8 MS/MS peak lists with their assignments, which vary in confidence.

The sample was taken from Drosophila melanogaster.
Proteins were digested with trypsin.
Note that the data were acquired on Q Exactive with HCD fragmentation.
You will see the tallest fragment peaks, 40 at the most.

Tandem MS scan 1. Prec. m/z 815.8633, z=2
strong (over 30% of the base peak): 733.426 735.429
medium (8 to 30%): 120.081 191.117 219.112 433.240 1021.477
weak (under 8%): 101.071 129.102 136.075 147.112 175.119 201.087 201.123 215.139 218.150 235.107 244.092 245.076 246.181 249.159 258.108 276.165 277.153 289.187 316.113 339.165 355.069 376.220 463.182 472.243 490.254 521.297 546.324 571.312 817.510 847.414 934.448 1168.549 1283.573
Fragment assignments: F immonium = 120.081; y1-18 = 129.102; y1 = 147.112; a2 = 191.117; y2-17 = 201.123; y2 = 218.150; b2 = 219.112; y3 = 289.187; int(AED) = 316.113; y4 = 376.220; y5 = 433.240; b4 = 463.182; y6 = 546.324; y9 = 847.414; y10 = 934.448; y11 = 1021.477; y12 = 1168.549; y13 = 1283.573
Candidates: {"FAEDFSSGDEIGSAAK": "99%"}
Mods: none
Chemical formula: C70H103N17O28
Calculated monoisotopic mass: 1629.7158 Da
Measured neutral mass: 1629.712 Da
Specificity: one end was not made by the enzyme

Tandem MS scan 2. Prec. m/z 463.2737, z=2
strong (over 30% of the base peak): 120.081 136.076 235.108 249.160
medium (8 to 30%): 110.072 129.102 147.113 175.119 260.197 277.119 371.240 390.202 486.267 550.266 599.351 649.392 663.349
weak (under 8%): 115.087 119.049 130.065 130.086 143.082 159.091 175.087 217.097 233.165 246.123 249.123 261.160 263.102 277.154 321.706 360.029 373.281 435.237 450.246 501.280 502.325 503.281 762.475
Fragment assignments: F immonium = 120.081; y1-18 = 129.102; y1-17 = 130.086; Y immonium = 136.076; y1 = 147.113; int(LF-28) = 233.165; int(FE-28) = 249.123; a2 = 249.160; y2 = 260.197; int(LF) = 261.160; int(FE) = 277.119; b2 = 277.154; y3 = 373.281; int(LFE) = 390.202; y4 = 502.325; y5 = 649.392; y6 = 762.475
Candidates: {"YLFELLK": "99%"}
Mods: none
Chemical formula: C47H72N8O11
Calculated monoisotopic mass: 924.5321 Da
Measured neutral mass: 924.533 Da
Specificity: one end was not made by the enzyme

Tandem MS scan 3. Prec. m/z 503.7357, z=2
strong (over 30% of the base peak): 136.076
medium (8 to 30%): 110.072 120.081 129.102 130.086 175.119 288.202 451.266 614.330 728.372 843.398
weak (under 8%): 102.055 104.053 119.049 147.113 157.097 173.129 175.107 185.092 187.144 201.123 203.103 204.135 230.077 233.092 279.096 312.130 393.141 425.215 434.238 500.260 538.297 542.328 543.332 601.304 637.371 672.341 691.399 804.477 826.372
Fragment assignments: Y immonium = 136.076; y1 = 175.119; int(N(+0.98)N) = 230.077; b2 = 279.096; y2 = 288.202; b3 = 393.141; y3-17 = 434.238; y3 = 451.266; y4 = 614.330; y5 = 728.372; y6-17 = 826.372; y6 = 843.398
Candidates: {"YN(+0.98)NYYLR": "99%"}
Mods: deamidation on N2
Chemical formula: C47H63N11O14
Calculated monoisotopic mass: 1005.4556 Da
Measured neutral mass: 1005.457 Da

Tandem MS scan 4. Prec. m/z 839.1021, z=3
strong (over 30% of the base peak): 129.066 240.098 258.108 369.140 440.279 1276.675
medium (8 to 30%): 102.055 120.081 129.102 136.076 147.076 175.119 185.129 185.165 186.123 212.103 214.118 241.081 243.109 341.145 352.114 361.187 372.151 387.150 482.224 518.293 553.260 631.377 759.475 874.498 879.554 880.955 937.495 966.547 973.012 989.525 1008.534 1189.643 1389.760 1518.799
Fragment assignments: a1 = 102.055; y1 = 175.119; int(LA) = 185.129; b2-18 = 240.098; b2-17 = 241.081; int(NQ) = 243.109; b2 = 258.108; b3-18 = 369.140; int(NQE) = 372.151; b3 = 387.150; b4-18 = 482.224; y4 = 518.293; b5-18 = 553.260; y5 = 631.377; y6 = 759.475; y7 = 874.498; y15^2 = 880.955; y16^2 = 937.495; y17^2 = 973.012; y8 = 989.525; y18^2 = 1008.534; y10 = 1189.643; y11 = 1276.675; y12 = 1389.760; y13 = 1518.799
Candidates: {"EQELAALNQELSSLN(+0.98)DKLTLER": "99%"}
Mods: deamidation on N15
Chemical formula: C106H179N29O41
Calculated monoisotopic mass: 2514.2813 Da
Measured neutral mass: 2514.284 Da

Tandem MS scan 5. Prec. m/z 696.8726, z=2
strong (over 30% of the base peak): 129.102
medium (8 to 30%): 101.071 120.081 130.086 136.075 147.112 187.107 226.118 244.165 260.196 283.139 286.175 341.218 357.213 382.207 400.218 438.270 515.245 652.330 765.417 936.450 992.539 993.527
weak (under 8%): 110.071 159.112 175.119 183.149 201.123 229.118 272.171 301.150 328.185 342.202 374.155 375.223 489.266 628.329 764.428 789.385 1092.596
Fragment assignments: y1-18 = 129.102; y1-17 = 130.086; Y immonium = 136.075; y1 = 147.112; y2 = 260.196; b3-18 = 283.139; b3 = 301.150; int(VDI) = 328.185; int(DIL) = 342.202; y3-18 = 357.213; y3 = 375.223; b4-18 = 382.207; b4 = 400.218; y4 = 489.266; b5 = 515.245; b6 = 628.329; y5 = 652.330; y6 = 765.417; y8 = 993.527; y9 = 1092.596
Candidates: {"GDKVDILYNN(+0.98)IK": "90%", "GDKVDILYN(+0.98)NIK": "10%"}
Mods: deamidation on N10
Chemical formula: C62H101N15O21
Calculated monoisotopic mass: 1391.7296 Da
Measured neutral mass: 1391.731 Da

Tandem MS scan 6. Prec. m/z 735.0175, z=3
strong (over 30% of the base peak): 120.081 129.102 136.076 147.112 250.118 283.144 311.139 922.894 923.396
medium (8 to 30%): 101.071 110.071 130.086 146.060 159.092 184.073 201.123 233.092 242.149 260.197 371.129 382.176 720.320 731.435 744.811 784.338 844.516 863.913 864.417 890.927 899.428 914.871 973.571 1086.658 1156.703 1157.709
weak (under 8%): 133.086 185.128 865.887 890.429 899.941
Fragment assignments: Q immonium = 101.071; F immonium = 120.081; y1-18 = 129.102; y1-17 = 130.086; Y immonium = 136.076; y1 = 147.112; W immonium = 159.092; int(LQ) = 242.149; a2 = 250.118; y2 = 260.197; y14^2 = 863.913; y14^2 isotope = 864.417; y15-18^2 = 890.429; y15-17^2 = 890.927; y15^2 = 899.428
Candidates: {"NYQAPEWLTAEFLQDVLK and a calcium ion in place of two protons (+37.947 Da), position not fixed by the fragments": "40%"}
Measured neutral mass: 2202.031 Da

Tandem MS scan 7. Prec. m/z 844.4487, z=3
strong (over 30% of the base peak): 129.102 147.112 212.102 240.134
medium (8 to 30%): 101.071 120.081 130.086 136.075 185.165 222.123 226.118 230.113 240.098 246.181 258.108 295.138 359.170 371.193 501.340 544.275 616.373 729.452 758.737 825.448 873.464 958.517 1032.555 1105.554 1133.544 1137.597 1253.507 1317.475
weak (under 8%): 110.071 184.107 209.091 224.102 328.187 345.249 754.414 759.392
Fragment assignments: F immonium = 120.081; y1-18 = 129.102; y1-17 = 130.086; y1 = 147.112; b4-18^2 = 226.118; b2-18 = 240.134; y2 = 246.181; y3 = 345.249; int(PNF) = 359.170; int(N(+0.98)GVV) = 371.193; y5 = 501.340; y7 = 729.452; y22^3 = 758.737; y17^2 = 873.464; y19^2 = 958.517; y22^2 = 1137.597
Candidates: {"EKPNFGLSGALTEDTNKLN(+0.98)GVVVK": "90%"}
Mods: deamidation on N19
Chemical formula: C111H183N29O38
Calculated monoisotopic mass: 2530.3279 Da
Measured neutral mass: 2530.324 Da

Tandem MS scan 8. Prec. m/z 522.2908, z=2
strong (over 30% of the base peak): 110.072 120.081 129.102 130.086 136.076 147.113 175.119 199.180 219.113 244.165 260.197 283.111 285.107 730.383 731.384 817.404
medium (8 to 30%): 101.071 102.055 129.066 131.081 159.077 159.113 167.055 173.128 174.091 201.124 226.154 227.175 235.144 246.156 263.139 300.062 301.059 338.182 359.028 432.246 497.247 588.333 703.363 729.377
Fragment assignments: y1-18 = 129.102; y1-17 = 130.086; y1 = 147.113; a2 = 199.180; y2-18 = 226.154; b2 = 227.175; y2 = 244.165; y4 = 432.246; y6 = 588.333; y7 = 703.363; y8 = 817.404
Candidates: {"LLNN(+0.98)GVTSPK": "98%"}
Mods: deamidation on N4
Chemical formula: C45H78N12O16
Calculated monoisotopic mass: 1042.5659 Da
Measured neutral mass: 1042.567 Da